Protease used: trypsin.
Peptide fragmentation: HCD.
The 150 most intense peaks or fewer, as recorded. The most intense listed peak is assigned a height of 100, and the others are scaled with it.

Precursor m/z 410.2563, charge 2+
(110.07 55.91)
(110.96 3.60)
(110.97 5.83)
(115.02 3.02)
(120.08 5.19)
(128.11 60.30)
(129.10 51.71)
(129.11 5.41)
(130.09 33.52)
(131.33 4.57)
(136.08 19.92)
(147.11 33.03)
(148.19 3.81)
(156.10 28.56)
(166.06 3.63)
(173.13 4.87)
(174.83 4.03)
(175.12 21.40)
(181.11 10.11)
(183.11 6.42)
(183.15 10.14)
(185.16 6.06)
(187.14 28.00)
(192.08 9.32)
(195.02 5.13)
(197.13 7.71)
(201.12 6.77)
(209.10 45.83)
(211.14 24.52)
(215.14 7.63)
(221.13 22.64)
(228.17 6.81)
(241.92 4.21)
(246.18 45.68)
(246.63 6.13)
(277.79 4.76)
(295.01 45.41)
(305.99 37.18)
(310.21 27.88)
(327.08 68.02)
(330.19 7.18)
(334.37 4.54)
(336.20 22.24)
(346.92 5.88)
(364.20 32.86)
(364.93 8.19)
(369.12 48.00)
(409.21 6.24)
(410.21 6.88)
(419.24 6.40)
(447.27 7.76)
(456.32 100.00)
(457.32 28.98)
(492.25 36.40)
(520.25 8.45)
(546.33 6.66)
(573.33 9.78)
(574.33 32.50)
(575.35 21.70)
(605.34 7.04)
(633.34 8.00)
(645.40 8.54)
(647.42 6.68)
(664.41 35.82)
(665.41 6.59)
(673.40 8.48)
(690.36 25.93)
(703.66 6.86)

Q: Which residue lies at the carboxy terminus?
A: Lysine, written K.

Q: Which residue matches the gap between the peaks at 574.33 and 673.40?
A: The step is 99.07; valine (V) has residue mass 99.07 and matches it.

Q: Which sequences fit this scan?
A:
1) (+42.01)-IAHPIVK [85%]

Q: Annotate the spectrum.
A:
mz,ion
110.07,immonium H
128.11,a1+
129.10,y1-H2O+
129.11,a1+ isotope
130.09,y1-NH3+
147.11,y1+
156.10,b1+
228.17,y2-H2O+
246.18,y2+
310.21,internal-PIV
336.20,a3+
364.20,b3+
419.24,internal-AHPI
447.27,internal-HPIV
456.32,y4+
457.32,y4+ isotope
546.33,a5+
574.33,b5+
645.40,a6+
664.41,y6+
665.41,y6+ isotope
673.40,b6+

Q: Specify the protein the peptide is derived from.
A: Protein FAM76B (FAM76B, Q5HYJ3), residues 33 to 39.

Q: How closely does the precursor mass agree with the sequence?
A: -4.1 ppm, based on a calculated m/z of 410.2580.

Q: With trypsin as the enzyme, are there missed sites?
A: Zero.

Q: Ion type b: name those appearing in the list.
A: b1, b3, b5 and b6.